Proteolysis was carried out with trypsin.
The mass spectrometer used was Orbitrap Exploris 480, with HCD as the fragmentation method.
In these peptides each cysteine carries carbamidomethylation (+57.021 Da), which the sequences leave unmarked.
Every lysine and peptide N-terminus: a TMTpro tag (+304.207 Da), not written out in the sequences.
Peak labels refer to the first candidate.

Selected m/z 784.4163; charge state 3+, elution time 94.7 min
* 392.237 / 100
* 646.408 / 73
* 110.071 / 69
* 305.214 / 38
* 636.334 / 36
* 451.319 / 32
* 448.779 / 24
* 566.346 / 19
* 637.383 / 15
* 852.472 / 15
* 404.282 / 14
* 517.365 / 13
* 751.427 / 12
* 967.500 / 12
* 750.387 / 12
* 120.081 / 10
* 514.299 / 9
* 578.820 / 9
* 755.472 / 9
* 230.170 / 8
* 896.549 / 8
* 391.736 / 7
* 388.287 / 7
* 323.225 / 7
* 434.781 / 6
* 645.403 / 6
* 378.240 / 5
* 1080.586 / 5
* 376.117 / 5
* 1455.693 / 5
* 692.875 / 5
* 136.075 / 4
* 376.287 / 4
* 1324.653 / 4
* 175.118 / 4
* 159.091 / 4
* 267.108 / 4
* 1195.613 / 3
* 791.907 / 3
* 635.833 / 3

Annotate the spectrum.
451.319 -> y1+ | 566.346 -> y2+ | 637.383 -> y3+ | 751.427 -> y4+ | 852.472 -> y5+ | 967.500 -> y6+ | 1080.586 -> y7+ | 1195.613 -> y8+ | 1324.653 -> y9+ | 1455.693 -> y10+ | 404.282 -> b1+ | 517.365 -> b2+ | 646.408 -> b3+ | 392.237 -> b4++ | 896.549 -> b5+ | 448.779 -> b5++ | 514.299 -> b6++ | 578.820 -> b7++ | 636.334 -> b8++ | 692.875 -> b9++ | 750.387 -> b10++ | 791.907 -> b11-H2O++ | 376.287 -> a1+ | 267.108 -> internal-EH | 376.117 -> internal-MED | 110.071 -> immonium H | 305.214 -> intact tag

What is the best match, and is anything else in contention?
1) VIEHIMEDLDTNADK, 99%

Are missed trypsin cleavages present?
No, none.

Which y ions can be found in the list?
y1, y2, y3, y4, y5, y6, y7, y8, y9 and y10.

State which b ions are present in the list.
b1, b2, b3, b4, b5, b6, b7, b8, b9 and b10.